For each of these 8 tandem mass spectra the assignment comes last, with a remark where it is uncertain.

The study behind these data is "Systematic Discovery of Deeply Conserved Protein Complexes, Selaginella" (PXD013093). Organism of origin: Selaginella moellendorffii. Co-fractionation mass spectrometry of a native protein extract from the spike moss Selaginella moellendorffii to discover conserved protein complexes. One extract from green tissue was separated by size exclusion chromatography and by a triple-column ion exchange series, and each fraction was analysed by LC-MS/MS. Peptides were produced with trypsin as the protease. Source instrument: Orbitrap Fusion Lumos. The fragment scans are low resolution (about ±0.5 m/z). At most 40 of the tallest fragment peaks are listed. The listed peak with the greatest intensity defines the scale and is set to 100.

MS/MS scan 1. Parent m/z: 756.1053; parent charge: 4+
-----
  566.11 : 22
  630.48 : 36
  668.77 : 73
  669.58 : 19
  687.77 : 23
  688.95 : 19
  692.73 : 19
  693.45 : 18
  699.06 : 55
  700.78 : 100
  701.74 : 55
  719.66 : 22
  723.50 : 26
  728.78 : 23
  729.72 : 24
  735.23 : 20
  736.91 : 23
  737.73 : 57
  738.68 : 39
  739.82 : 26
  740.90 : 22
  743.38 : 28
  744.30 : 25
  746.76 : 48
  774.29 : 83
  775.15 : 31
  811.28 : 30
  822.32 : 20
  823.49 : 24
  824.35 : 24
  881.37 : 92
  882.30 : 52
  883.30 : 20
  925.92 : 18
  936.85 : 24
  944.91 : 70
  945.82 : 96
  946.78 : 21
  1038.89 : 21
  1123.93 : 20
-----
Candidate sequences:
1. HYVGPFDQWQDVM[Oxidation]PAEVPFREDSPR at M+3, 55%
2. HYVGPFDQ[Deamidated]WQDVM[Oxidation]PAEVPFREDSPR at M+2, 10%
Identified fragments under the best match:
-----
  566.11 : 22 <?>
  630.48 : 36 <?>
  668.77 : 73 <?>
  669.58 : 19 <?>
  687.77 : 23 <?>
  688.95 : 19 <?>
  692.73 : 19 <?>
  693.45 : 18 <?>
  699.06 : 55 <?>
  700.78 : 100 <y12²⁺>
  701.74 : 55 <?>
  719.66 : 22 <?>
  723.50 : 26 <?>
  728.78 : 23 <?>
  729.72 : 24 <?>
  735.23 : 20 <y18³⁺>
  736.91 : 23 <b12²⁺>
  737.73 : 57 <?>
  738.68 : 39 <?>
  739.82 : 26 <?>
  740.90 : 22 <?>
  743.38 : 28 <?>
  744.30 : 25 <?>
  746.76 : 48 <?>
  774.29 : 83 <y13²⁺>
  775.15 : 31 <?>
  811.28 : 30 <?>
  822.32 : 20 <?>
  823.49 : 24 <y14²⁺>
  824.35 : 24 <?>
  881.37 : 92 <y15²⁺>
  882.30 : 52 <?>
  883.30 : 20 <?>
  925.92 : 18 <?>
  936.85 : 24 <?>
  944.91 : 70 <y16²⁺>
  945.82 : 96 <?>
  946.78 : 21 <?>
  1038.89 : 21 <?>
  1123.93 : 20 <?>
-----

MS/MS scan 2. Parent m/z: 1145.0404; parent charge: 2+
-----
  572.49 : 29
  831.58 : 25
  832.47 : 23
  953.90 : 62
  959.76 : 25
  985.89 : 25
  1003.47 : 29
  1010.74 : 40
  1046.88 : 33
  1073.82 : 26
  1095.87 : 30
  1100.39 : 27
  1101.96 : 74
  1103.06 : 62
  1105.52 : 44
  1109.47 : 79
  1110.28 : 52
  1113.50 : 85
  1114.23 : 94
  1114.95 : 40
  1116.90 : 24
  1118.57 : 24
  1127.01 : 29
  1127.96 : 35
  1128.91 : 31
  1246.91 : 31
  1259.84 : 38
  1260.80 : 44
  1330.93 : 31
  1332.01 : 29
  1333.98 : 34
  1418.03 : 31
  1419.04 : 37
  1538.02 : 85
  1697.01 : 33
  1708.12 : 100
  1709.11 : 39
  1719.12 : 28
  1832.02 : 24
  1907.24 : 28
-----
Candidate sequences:
1. LGVNPIMM[Oxidation]SAGELESGN[Deamidated]AGEPAK, 35%
2. LGVNPIM[Oxidation]MSAGELESGN[Deamidated]AGEPAK, 35%
Identified fragments under the best match:
-----
  572.49 : 29 <y6>
  831.58 : 25 <y9>
  832.47 : 23 <?>
  953.90 : 62 <y19²⁺>
  959.76 : 25 <b9>
  985.89 : 25 <?>
  1003.47 : 29 <?>
  1010.74 : 40 <y20²⁺>
  1046.88 : 33 <?>
  1073.82 : 26 <y11>
  1095.87 : 30 <?>
  1100.39 : 27 <?>
  1101.96 : 74 <?>
  1103.06 : 62 <?>
  1105.52 : 44 <?>
  1109.47 : 79 <?>
  1110.28 : 52 <?>
  1113.50 : 85 <?>
  1114.23 : 94 <?>
  1114.95 : 40 <?>
  1116.90 : 24 <?>
  1118.57 : 24 <?>
  1127.01 : 29 <?>
  1127.96 : 35 <?>
  1128.91 : 31 <?>
  1246.91 : 31 <?>
  1259.84 : 38 <y13>
  1260.80 : 44 <?>
  1330.93 : 31 <y14>
  1332.01 : 29 <y14 13C>
  1333.98 : 34 <?>
  1418.03 : 31 <y15>
  1419.04 : 37 <?>
  1538.02 : 85 <?>
  1697.01 : 33 <?>
  1708.12 : 100 <?>
  1709.11 : 39 <?>
  1719.12 : 28 <?>
  1832.02 : 24 <?>
  1907.24 : 28 <?>
-----

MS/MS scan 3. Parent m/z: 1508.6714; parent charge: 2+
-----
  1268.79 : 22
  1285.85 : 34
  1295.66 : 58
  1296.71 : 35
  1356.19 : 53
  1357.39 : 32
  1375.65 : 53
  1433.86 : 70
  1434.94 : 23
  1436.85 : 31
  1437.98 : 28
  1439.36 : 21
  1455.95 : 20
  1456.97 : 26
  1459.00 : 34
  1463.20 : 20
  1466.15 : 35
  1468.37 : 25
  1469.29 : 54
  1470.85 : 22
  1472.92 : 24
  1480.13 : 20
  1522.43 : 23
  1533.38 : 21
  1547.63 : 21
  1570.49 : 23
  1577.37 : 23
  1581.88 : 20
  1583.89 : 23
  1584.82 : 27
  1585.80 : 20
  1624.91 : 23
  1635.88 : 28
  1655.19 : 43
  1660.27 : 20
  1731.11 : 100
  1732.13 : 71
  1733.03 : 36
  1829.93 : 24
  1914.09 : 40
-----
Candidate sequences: not identified

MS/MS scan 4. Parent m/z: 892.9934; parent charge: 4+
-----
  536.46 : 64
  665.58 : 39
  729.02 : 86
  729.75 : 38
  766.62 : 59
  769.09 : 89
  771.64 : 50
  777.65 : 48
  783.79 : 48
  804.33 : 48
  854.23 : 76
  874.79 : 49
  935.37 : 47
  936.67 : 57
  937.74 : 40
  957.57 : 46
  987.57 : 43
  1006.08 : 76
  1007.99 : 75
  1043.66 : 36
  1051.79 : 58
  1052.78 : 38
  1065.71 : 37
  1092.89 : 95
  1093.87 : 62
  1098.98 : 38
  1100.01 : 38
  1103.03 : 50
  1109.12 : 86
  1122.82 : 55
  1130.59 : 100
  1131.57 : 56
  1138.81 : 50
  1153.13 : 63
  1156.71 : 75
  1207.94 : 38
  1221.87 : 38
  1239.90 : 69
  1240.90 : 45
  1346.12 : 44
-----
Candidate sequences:
1. LIALISAIVLAEHPGTTIVTDSITSDGLTEFIEK at M+1, 90%
Modifications: none; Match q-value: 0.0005; Residues whose order the peaks leave open: L1-E12, H13-V19, T20-S22, G27-L28, F31-K34
Identified fragments:
-----
  536.46 : 64 <y4>
  665.58 : 39 <y5>
  729.02 : 86 <?>
  729.75 : 38 <?>
  766.62 : 59 <y6>
  769.09 : 89 <?>
  771.64 : 50 <?>
  777.65 : 48 <?>
  783.79 : 48 <?>
  804.33 : 48 <?>
  854.23 : 76 <?>
  874.79 : 49 <?>
  935.37 : 47 <?>
  936.67 : 57 <y8>
  937.74 : 40 <y8 13C>
  957.57 : 46 <b19²⁺>
  987.57 : 43 <?>
  1006.08 : 76 <?>
  1007.99 : 75 <b20²⁺ or b10>
  1043.66 : 36 <?>
  1051.79 : 58 <y9>
  1052.78 : 38 <y9 13C>
  1065.71 : 37 <?>
  1092.89 : 95 <?>
  1093.87 : 62 <?>
  1098.98 : 38 <?>
  1100.01 : 38 <?>
  1103.03 : 50 <?>
  1109.12 : 86 <b22²⁺>
  1122.82 : 55 <?>
  1130.59 : 100 <?>
  1131.57 : 56 <?>
  1138.81 : 50 <y10>
  1153.13 : 63 <?>
  1156.71 : 75 <?>
  1207.94 : 38 <b12>
  1221.87 : 38 <?>
  1239.90 : 69 <y11>
  1240.90 : 45 <y11 13C>
  1346.12 : 44 <?>
-----

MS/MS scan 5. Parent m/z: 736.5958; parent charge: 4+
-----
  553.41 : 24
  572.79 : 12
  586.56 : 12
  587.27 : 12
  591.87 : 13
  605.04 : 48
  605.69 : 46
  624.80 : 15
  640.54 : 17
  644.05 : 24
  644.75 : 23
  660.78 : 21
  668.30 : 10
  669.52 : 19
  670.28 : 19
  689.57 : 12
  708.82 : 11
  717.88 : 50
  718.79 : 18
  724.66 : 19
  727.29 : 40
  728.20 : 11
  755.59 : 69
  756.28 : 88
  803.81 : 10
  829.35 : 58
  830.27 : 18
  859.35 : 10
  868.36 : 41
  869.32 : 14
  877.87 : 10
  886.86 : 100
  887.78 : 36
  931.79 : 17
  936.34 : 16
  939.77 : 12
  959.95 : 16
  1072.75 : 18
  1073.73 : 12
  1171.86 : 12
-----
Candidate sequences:
1. GGLALNHDFFVDFGDEPN[Deamidated]GPALAHEM[Oxidation]R, 60%
2. GGLALNHDFFVDFGDEPNGPALAHEM[Oxidation]R at M+1, 25%
Identified fragments under the best match:
-----
  553.41 : 24 <y15³⁺>
  572.79 : 12 <?>
  586.56 : 12 <b11²⁺>
  587.27 : 12 <?>
  591.87 : 13 <y16³⁺>
  605.04 : 48 <?>
  605.69 : 46 <?>
  624.80 : 15 <y17³⁺>
  640.54 : 17 <?>
  644.05 : 24 <b12²⁺>
  644.75 : 23 <?>
  660.78 : 21 <?>
  668.30 : 10 <?>
  669.52 : 19 <?>
  670.28 : 19 <?>
  689.57 : 12 <?>
  708.82 : 11 <?>
  717.88 : 50 <?>
  718.79 : 18 <?>
  724.66 : 19 <?>
  727.29 : 40 <y13²⁺>
  728.20 : 11 <?>
  755.59 : 69 <?>
  756.28 : 88 <y14²⁺>
  803.81 : 10 <b15²⁺>
  829.35 : 58 <y15²⁺>
  830.27 : 18 <?>
  859.35 : 10 <?>
  868.36 : 41 <b16²⁺>
  869.32 : 14 <?>
  877.87 : 10 <?>
  886.86 : 100 <y16²⁺>
  887.78 : 36 <?>
  931.79 : 17 <?>
  936.34 : 16 <y17²⁺>
  939.77 : 12 <?>
  959.95 : 16 <?>
  1072.75 : 18 <?>
  1073.73 : 12 <?>
  1171.86 : 12 <?>
-----

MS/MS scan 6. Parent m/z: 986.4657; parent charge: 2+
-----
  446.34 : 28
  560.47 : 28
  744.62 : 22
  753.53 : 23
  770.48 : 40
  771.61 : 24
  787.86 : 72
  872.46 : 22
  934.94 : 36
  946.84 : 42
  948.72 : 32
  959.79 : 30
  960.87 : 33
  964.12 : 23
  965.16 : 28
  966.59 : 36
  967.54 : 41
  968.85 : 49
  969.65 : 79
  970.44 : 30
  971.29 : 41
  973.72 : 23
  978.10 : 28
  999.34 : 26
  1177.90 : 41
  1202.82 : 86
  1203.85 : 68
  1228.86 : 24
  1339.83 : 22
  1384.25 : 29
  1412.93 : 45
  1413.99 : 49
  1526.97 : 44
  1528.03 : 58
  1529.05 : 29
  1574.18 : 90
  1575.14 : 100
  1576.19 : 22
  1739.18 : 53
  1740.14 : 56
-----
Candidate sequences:
1. NNEQFHPDFVAINPN[Deamidated]SK, 75%
2. NNEQFHPDFVAIN[Deamidated]PNSK, 5%
Identified fragments under the best match:
-----
  446.34 : 28 <y4>
  560.47 : 28 <y5>
  744.62 : 22 <y7>
  753.53 : 23 <b6-NH3>
  770.48 : 40 <b6>
  771.61 : 24 <b6 13C>
  787.86 : 72 <?>
  872.46 : 22 <y15²⁺>
  934.94 : 36 <?>
  946.84 : 42 <?>
  948.72 : 32 <?>
  959.79 : 30 <?>
  960.87 : 33 <?>
  964.12 : 23 <?>
  965.16 : 28 <?>
  966.59 : 36 <?>
  967.54 : 41 <?>
  968.85 : 49 <?>
  969.65 : 79 <?>
  970.44 : 30 <?>
  971.29 : 41 <?>
  973.72 : 23 <y9-NH3>
  978.10 : 28 <?>
  999.34 : 26 <?>
  1177.90 : 41 <?>
  1202.82 : 86 <y11>
  1203.85 : 68 <y11 13C>
  1228.86 : 24 <b10>
  1339.83 : 22 <y12>
  1384.25 : 29 <?>
  1412.93 : 45 <b12>
  1413.99 : 49 <b12 13C>
  1526.97 : 44 <b13>
  1528.03 : 58 <?>
  1529.05 : 29 <?>
  1574.18 : 90 <?>
  1575.14 : 100 <?>
  1576.19 : 22 <?>
  1739.18 : 53 <?>
  1740.14 : 56 <?>
-----

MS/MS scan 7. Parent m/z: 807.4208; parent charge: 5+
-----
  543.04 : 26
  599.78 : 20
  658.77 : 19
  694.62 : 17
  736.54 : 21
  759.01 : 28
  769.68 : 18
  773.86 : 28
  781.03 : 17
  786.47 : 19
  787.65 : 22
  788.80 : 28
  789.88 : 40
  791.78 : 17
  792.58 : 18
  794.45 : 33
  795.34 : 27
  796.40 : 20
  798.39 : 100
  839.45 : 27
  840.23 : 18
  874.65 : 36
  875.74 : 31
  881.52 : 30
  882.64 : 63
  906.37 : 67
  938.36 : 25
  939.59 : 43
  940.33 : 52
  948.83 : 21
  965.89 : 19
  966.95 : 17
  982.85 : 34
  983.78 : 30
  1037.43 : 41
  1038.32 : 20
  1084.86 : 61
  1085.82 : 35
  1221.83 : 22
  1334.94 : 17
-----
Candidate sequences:
1. DKIHSVGSVYETAEELVELVTGKPMDTGLYLGHLTTK at M+2, 85%
Modifications: none; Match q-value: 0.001; Residues whose order the peaks leave open: D1-Y10, E15-G22, P24-Y30, L31-K37
Identified fragments:
-----
  543.04 : 26 <?>
  599.78 : 20 <?>
  658.77 : 19 <b12²⁺>
  694.62 : 17 <b13²⁺>
  736.54 : 21 <?>
  759.01 : 28 <b14²⁺>
  769.68 : 18 <y7>
  773.86 : 28 <y14²⁺>
  781.03 : 17 <?>
  786.47 : 19 <b22³⁺>
  787.65 : 22 <?>
  788.80 : 28 <?>
  789.88 : 40 <?>
  791.78 : 17 <?>
  792.58 : 18 <?>
  794.45 : 33 <?>
  795.34 : 27 <?>
  796.40 : 20 <?>
  798.39 : 100 <?>
  839.45 : 27 <y23³⁺>
  840.23 : 18 <?>
  874.65 : 36 <?>
  875.74 : 31 <?>
  881.52 : 30 <?>
  882.64 : 63 <?>
  906.37 : 67 <?>
  938.36 : 25 <?>
  939.59 : 43 <y26³⁺>
  940.33 : 52 <?>
  948.83 : 21 <?>
  965.89 : 19 <?>
  966.95 : 17 <?>
  982.85 : 34 <y27³⁺>
  983.78 : 30 <?>
  1037.43 : 41 <?>
  1038.32 : 20 <?>
  1084.86 : 61 <?>
  1085.82 : 35 <?>
  1221.83 : 22 <?>
  1334.94 : 17 <?>
-----

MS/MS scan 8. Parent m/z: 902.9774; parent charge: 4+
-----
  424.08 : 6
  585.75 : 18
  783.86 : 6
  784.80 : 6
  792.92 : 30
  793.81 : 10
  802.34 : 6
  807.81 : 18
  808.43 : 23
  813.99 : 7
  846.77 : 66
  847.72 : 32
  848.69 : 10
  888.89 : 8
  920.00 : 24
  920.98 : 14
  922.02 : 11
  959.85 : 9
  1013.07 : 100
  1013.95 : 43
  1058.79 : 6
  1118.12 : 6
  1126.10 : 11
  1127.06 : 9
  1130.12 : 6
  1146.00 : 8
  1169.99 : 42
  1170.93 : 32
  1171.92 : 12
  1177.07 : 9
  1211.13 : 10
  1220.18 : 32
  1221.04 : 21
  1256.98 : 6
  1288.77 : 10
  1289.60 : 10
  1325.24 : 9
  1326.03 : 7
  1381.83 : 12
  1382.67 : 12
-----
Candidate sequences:
1. GKPVSESAIIVHYIDEVWPETSPLLPQDAFLR at M+2, 55%
Identified fragments:
-----
  424.08 : 6 <y7²⁺>
  585.75 : 18 <y10²⁺>
  783.86 : 6 <?>
  784.80 : 6 <?>
  792.92 : 30 <y14²⁺>
  793.81 : 10 <?>
  802.34 : 6 <?>
  807.81 : 18 <?>
  808.43 : 23 <?>
  813.99 : 7 <?>
  846.77 : 66 <y7>
  847.72 : 32 <y7 13C>
  848.69 : 10 <?>
  888.89 : 8 <?>
  920.00 : 24 <?>
  920.98 : 14 <?>
  922.02 : 11 <?>
  959.85 : 9 <y8>
  1013.07 : 100 <?>
  1013.95 : 43 <?>
  1058.79 : 6 <?>
  1118.12 : 6 <?>
  1126.10 : 11 <?>
  1127.06 : 9 <?>
  1130.12 : 6 <?>
  1146.00 : 8 <?>
  1169.99 : 42 <y10>
  1170.93 : 32 <y10 13C>
  1171.92 : 12 <?>
  1177.07 : 9 <?>
  1211.13 : 10 <?>
  1220.18 : 32 <?>
  1221.04 : 21 <?>
  1256.98 : 6 <y11>
  1288.77 : 10 <?>
  1289.60 : 10 <?>
  1325.24 : 9 <?>
  1326.03 : 7 <?>
  1381.83 : 12 <?>
  1382.67 : 12 <?>
-----